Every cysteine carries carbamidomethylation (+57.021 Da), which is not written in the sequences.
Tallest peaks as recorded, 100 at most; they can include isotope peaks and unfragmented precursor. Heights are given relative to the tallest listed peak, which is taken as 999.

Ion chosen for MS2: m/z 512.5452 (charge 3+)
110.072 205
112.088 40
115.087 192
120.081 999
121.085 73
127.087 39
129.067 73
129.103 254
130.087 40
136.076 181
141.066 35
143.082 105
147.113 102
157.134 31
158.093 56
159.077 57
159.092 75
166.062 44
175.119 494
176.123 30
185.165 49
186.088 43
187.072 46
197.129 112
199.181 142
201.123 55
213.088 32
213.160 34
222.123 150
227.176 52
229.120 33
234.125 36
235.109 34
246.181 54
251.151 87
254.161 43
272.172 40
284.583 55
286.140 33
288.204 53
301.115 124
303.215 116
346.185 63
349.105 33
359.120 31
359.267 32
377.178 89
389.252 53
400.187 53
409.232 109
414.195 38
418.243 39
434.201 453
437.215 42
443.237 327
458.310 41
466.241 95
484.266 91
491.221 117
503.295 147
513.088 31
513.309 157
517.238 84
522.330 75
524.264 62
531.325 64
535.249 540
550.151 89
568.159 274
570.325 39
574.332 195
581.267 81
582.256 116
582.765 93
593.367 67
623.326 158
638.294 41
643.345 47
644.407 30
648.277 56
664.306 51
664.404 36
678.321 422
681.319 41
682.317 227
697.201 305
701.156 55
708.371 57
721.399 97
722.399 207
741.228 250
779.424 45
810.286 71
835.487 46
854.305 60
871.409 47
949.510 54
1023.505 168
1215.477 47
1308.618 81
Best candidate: AADDTNELFTGSDR + an aluminium ion in place of three protons (+23.958 Da) (site open)
ID confidence: high, 90%
Species: Enterobacter cloacae
Precursor neutral mass: 1534.614 Da
What each peak is:
- 112.088: R-NH3 immonium
- 115.087: a2
- 120.081: F immonium
- 121.085: F immonium M+1
- 143.082: b2
- 158.093: y1-NH3
- 175.119: y1
- 176.123: y1 M+1
- 377.178: y3
- 434.201: y4
- 517.238: y5-H2O
- 535.249: y5
- 582.256: y10(2+)
- 664.306: y6-H2O
- 682.317: y6
- 741.228: b7
- 854.305: b8

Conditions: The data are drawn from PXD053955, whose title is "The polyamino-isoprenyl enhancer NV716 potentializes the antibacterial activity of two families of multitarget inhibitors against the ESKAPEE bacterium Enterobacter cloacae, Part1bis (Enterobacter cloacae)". The sample material stems from Enterobacter cloacae. Recorded for this sample: strain: ATCC 23355; material: cell lysate; extract: streptavidin enrichment of click-labelled proteins. The proteins were cleaved with trypsin. Instrument = Q Exactive Plus. Processing: isotope clusters collapsed and converted to charge 1; other peaks left as measured.